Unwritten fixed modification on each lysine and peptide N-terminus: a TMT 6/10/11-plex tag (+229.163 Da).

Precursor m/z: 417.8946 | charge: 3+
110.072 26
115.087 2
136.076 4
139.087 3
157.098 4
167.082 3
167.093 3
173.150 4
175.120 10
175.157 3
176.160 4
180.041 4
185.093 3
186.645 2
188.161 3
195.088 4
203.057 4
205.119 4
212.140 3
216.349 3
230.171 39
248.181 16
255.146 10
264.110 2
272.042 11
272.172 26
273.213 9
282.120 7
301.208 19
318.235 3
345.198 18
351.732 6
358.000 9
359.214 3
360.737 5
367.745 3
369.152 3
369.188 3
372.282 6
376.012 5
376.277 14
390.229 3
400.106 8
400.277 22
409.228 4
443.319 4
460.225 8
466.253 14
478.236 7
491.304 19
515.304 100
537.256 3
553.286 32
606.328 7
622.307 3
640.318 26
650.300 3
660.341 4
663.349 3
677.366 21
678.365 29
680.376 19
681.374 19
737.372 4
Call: AVDPSSGHPR
Est. probability: 99%
PTMs: only the fixed ones | Formula: C50[13C]4H87N16[15N]O17 | Calculated mass: 1250.6570 Da | Mass error: +3.9 ppm | Protein: Cilia- and flagella-associated protein 97 (CFAP97, Q9P2B7) | Position in protein: 510-519 | Neutral mass: 1250.662 Da | Cleavage: one end was not made by the enzyme | Stretches of unproven order: none
Identified fragments: 110.072: Imm-H; 157.098: int. PS-CO; 167.082: int. PS-H2O; 167.093: int. GH-CO; 175.120: y1; 185.093: int. PS; 195.088: int. GH; 205.119: y3^2+; 230.171: tag ion; 255.146: y2-NH3; 264.110: int. SGH-H2O; 272.172: y2; 273.213: a1; 282.120: int. SGH; 301.208: b1; 369.152: int. SSGH; 369.188: y7^2+; 372.282: a2; 400.277: b2; 409.228: y3; 466.253: y4; 515.304: b3; 553.286: y5; 622.307: y6-H2O; 640.318: y6; 681.374: b5-H2O; 737.372: y7

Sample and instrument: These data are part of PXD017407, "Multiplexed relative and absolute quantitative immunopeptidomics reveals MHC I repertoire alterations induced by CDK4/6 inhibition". The sample analysed here came from Homo sapiens. The protease here was trypsin. Instrument and fragmentation method: Q Exactive HF, HCD.